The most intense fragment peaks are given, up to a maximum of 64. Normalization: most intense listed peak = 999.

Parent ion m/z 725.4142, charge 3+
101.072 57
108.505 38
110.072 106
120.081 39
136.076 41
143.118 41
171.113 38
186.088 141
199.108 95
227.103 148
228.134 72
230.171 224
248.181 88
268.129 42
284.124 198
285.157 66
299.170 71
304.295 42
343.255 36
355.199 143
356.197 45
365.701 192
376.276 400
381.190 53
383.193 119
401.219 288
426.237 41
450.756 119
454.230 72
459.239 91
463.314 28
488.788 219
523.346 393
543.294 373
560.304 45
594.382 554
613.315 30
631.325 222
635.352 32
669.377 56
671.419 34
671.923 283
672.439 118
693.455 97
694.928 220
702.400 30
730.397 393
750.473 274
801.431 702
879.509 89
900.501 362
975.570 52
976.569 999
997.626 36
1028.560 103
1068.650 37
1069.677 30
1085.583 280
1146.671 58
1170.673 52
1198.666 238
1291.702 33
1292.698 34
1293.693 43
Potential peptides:
- [TMT6plex]-DQSAVAVQGLPEGVAFK[TMT6plex]: 0.99
Mods: a TMT 6/10/11-plex tag on the N-terminus and a TMT 6/10/11-plex tag on K17
Molecular formula: C92[13C]8H162N22[15N]2O29
Precursor mass error: +2.7 ppm
Intensity explained: 71%
Bonds covered: 13 of 16
From protein: General transcription factor II-I (Gtf2i, Q5U2Y1)
Neutral mass: 2173.221 Da
Order not shown by the fragments: D1-A4
Matched peaks:
* 101.07 = imm Q
* 120.08 = imm F
* 143.12 = internal-AV-CO
* 171.11 = internal-AV
* 186.09 = internal-QG
* 199.11 = internal-PE-CO
* 227.10 = internal-PE
* 228.13 = internal-VQ
* 230.17 = cleaved tag
* 284.12 = internal-PEG
* 285.16 = internal-VQG
* 299.17 = internal-AVQ
* 356.20 = internal-AVQG
* 376.28 = y1
* 383.19 = internal-PEGV
* 454.23 = internal-PEGVA
* 488.79 = y7^2+
* 523.35 = y2
* 594.38 = y3
* 613.32 = b4-H2O
* 631.33 = b4
* 693.46 = y4
* 702.40 = a5
* 730.40 = b5
* 750.47 = y5
* 801.43 = b6
* 879.51 = y6
* 900.50 = b7
* 976.57 = y7
* 1028.56 = b8
* 1085.58 = b9
* 1146.67 = y9
* 1170.67 = a10
* 1198.67 = b10

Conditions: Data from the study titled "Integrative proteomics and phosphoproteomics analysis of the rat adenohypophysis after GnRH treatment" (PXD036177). Species: Rattus norvegicus. Conditions of this sample: material: adenohypophysis; multiplexed conditions: negative control and GnRH (gonadorelin) treated. enzyme=trypsin. Spectra were acquired by HCD fragmentation; the instrument was Q Exactive HF.